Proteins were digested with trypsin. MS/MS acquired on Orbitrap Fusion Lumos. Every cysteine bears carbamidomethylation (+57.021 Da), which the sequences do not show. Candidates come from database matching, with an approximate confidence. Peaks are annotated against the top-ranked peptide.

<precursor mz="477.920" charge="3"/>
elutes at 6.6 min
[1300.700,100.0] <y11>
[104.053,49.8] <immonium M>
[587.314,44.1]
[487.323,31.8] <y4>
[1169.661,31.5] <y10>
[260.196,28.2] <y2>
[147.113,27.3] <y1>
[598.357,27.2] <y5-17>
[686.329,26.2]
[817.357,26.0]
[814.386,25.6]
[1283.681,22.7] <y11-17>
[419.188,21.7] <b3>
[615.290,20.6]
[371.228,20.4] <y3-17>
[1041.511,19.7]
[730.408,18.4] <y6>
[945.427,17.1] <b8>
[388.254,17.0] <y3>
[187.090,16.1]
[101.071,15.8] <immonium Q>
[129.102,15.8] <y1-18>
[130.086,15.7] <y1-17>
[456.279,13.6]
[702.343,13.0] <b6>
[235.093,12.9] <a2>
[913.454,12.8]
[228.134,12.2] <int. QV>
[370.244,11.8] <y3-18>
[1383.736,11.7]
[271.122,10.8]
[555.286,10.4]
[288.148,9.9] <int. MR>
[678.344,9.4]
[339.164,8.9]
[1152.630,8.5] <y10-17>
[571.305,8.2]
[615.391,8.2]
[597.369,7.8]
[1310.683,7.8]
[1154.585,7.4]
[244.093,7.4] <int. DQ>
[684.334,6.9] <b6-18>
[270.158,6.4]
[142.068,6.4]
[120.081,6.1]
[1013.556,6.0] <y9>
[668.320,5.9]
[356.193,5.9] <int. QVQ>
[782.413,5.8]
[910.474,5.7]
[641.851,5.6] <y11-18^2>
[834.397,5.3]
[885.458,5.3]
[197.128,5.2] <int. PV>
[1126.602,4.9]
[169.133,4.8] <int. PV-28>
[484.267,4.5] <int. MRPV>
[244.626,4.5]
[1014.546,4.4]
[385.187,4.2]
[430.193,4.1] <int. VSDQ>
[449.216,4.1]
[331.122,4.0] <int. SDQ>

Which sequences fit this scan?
{"MMRPVSDQVQIK": "very high, 99%"}